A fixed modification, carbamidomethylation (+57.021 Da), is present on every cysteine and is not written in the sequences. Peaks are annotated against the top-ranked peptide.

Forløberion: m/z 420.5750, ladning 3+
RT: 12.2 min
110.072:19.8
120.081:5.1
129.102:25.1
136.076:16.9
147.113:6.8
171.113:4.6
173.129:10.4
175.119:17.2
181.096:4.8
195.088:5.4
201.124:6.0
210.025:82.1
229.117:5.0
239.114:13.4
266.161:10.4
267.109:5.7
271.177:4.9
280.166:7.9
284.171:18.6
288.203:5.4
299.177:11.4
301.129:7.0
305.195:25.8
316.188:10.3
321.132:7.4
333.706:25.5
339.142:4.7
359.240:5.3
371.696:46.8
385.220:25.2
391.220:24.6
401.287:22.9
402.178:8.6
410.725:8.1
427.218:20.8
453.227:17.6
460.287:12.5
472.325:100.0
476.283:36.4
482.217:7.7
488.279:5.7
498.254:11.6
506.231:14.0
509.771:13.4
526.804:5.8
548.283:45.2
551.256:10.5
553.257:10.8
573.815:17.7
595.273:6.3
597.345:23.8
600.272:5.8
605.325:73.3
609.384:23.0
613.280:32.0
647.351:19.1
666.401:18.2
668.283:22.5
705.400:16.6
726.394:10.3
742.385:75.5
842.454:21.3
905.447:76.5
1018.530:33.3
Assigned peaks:
y1 175.119
y2 288.203
y8 905.447
y8(2+) 453.227
y9 1018.530
y9(2+) 509.771
y2-17 271.177
Sequence: KLLGMDGKELR 90%
Formula: C54H98N16O16S
Error: -2.8 ppm
Bond coverage: 4 of 10
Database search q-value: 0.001
Protein: Uncharacterized protein (PPAR00522_LOCUS4561, A0A6U0U6K4)
Position in protein: 59-69
Measured neutral mass: 1258.703 Da
Residues whose order the peaks leave open: K1-L2, G4-E9

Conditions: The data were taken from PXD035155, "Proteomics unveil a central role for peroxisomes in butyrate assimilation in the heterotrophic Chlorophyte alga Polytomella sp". Species sampled: Polytomella sp. SAG 198.80. Sample conditions: strain: SAG 198.80; material: cells; medium: HAP medium with acetate (1 gC/L); time: exponential growth phase. enzyme=trypsin. Acquisition was done on Q Exactive HF.